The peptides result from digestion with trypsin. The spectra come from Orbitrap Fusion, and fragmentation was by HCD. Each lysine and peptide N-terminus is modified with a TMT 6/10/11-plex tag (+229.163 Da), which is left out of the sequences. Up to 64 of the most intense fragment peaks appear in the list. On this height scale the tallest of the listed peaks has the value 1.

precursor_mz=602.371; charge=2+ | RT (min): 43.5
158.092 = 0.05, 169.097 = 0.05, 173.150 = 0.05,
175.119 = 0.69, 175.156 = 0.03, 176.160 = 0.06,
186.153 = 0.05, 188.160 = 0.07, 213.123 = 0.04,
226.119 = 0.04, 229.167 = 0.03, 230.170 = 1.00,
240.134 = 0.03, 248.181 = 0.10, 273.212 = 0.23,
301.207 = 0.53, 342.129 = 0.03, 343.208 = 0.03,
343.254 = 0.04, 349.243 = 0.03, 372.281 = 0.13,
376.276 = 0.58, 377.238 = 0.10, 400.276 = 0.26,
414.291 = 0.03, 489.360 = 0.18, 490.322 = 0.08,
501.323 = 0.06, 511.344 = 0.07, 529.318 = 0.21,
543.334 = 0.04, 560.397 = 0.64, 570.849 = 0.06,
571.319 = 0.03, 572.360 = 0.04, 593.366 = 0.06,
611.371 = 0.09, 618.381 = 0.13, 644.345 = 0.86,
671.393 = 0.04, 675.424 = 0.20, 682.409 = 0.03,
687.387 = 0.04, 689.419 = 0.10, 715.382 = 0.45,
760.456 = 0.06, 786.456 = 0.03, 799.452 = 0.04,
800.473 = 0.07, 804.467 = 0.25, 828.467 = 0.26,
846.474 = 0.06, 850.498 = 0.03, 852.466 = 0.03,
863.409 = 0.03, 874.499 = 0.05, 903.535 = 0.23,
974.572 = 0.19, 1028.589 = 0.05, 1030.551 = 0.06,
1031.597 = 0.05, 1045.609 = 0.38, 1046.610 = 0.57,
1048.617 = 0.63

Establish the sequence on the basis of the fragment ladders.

The precursor, m/z 602.371 with charge state 2+, has neutral mass 1202.727 Da.

y-ion series, C-terminus onward, starting at 19.018 (water plus a proton):
y1 376.276: +357.258 = K(+229.16)
y2 489.360: +113.084 = L/I
y3 560.397: +71.037 = A
y4 675.424: +115.027 = D
y5 804.467: +129.043 = E
y6 903.535: +99.068 = V
Subtract the last y ion from the whole peptide (MH+): 300.20 = A with the terminal +229.16

We read the b series from the N-terminus, starting from a proton (1.007):
b1 301.207: +300.200 = A with the terminal +229.16
b2 400.276: +99.069 = V
b3 529.318: +129.042 = E
b4 644.345: +115.027 = D
b5 715.382: +71.037 = A
b6 828.467: +113.085 = L/I
End of the b ladder to MH+ - H2O: 357.26 = K(+229.16)

Answer: the peptide is AVEDAIK, with calculated mass 1202.728 Da. Telling L from I takes more than these masses.

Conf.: 99%
Peak assignments: 230.17 (tag ion); 273.21 (a1); 301.21 (b1); 372.28 (a2); 376.28 (y1); 400.28 (b2); 489.36 (y2); 501.32 (a3); 529.32 (b3); 560.40 (y3); 593.37 (precursor-H2O++); 644.35 (b4); 675.42 (y4); 687.39 (a5); 715.38 (b5); 786.46 (y5-H2O); 800.47 (a6); 804.47 (y5); 828.47 (b6); 903.54 (y6)